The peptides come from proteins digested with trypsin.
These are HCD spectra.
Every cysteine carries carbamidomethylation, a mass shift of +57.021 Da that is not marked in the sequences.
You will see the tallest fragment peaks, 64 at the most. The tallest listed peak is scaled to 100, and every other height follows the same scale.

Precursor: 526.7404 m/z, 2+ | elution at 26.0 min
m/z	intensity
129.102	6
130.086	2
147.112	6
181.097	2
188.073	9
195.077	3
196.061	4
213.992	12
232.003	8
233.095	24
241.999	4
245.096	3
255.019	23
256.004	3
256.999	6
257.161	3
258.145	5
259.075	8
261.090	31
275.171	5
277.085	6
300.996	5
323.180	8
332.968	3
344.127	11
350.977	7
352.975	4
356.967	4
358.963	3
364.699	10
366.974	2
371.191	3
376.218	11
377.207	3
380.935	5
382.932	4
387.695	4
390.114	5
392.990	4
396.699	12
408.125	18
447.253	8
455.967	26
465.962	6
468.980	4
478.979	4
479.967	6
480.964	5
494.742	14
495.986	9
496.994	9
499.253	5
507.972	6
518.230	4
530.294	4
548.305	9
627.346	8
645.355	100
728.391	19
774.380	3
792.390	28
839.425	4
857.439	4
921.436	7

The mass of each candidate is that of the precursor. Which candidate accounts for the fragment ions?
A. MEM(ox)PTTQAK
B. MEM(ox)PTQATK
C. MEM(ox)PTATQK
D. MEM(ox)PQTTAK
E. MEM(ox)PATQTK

C, that is, MEM(ox)PTATQK. The counts of b and y ions that match are 10 for A, 10 for B, 12 for C, 9 for D and 10 for E.

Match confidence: confident, 99%
Fragment assignments: 147.112 y1, 275.171 y2, 376.218 y3, 447.253 y4, 548.305 y5, 645.355 y6, 323.180 y6++, 792.390 y7, 396.699 y7++, 921.436 y8, 261.090 b2, 408.125 b3, 129.102 y1-H2O, 130.086 y1-NH3, 257.161 y2-H2O, 258.145 y2-NH3, 530.294 y5-H2O, 627.346 y6-H2O, 728.391 y7-CH4SO, 774.380 y7-H2O, 364.699 y7-CH4SO++, 387.695 y7-H2O++, 857.439 y8-CH4SO, 344.127 b3-CH4SO, 390.114 b3-H2O, 233.095 a2, 494.742 precursor-CH4SO++, 518.230 precursor-NH3++, 245.096 internal M(ox)P, 259.075 internal EM(ox)-H2O, 277.085 internal EM(ox), 371.191 internal PTAT, 499.253 internal PTATQ